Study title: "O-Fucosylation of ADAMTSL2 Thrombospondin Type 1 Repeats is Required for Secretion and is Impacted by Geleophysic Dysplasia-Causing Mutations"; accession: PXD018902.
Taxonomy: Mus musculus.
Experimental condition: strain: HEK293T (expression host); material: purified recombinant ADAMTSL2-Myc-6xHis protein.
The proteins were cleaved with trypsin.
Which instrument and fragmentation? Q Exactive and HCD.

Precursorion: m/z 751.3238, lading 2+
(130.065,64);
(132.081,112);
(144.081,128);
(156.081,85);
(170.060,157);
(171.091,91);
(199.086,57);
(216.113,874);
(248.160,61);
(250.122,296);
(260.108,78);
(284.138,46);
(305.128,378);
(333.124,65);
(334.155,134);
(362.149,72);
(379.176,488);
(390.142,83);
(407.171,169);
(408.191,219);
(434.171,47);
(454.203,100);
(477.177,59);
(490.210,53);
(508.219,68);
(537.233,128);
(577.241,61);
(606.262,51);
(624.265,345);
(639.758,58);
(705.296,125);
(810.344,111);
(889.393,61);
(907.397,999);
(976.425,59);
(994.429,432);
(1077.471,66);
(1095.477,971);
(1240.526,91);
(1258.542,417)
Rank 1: [Carbamidomethyl]-WYTSPWSEC[Carbamidomethyl]TK (0.75)
Peak assignments:
  216.11 a1+
  248.16 y2+
  284.14 internal-PW
  379.18 a2+
  407.17 b2+
  408.19 y3+
  454.20 y7++
  490.21 b3-H2O+
  508.22 b3+
  537.23 y4+
  577.24 b4-H2O+
  624.27 y5+
  810.34 y6+
  889.39 y7-H2O+
  907.40 y7+
  976.43 y8-H2O+
  994.43 y8+
  1077.47 y9-H2O+
  1095.48 y9+
  1240.53 y10-H2O+
  1258.54 y10+